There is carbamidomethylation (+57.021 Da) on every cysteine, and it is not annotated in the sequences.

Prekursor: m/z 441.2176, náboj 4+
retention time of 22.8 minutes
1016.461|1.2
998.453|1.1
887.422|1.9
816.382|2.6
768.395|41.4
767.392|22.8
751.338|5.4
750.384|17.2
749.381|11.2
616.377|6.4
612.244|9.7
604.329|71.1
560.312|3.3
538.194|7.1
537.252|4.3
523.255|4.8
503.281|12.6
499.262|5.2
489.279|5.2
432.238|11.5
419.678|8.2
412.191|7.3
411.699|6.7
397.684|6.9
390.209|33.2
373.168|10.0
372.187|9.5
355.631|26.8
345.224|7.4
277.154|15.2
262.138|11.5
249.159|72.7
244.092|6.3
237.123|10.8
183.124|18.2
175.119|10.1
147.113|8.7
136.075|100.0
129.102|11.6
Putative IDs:
#1 TREEGKDWAEAVGASR (0.90)
Formula: C73H116N24O27; Calculated monoisotopic mass: 1760.8442 Da; Mass error: -1.6 ppm; Explained intensity: 11%; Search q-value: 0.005; Taxon: Homo sapiens; Neutral mass: 1760.841 Da; Residues the ladder does not order: T1-D7, W8-A9, G13-S15
Fragment ions:
175.119  y1
372.187  y8-NH3++
390.209  y4
489.279  y5
537.252  b9++
560.312  y6
816.382  b7

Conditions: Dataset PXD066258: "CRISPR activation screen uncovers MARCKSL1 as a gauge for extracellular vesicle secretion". Biological source: Homo sapiens. TurboID streptavidin pull-down gel bands; reduction, alkylation, in-gel trypsin digestion. Protease for the digest: trypsin. MS/MS fragmentation: HCD.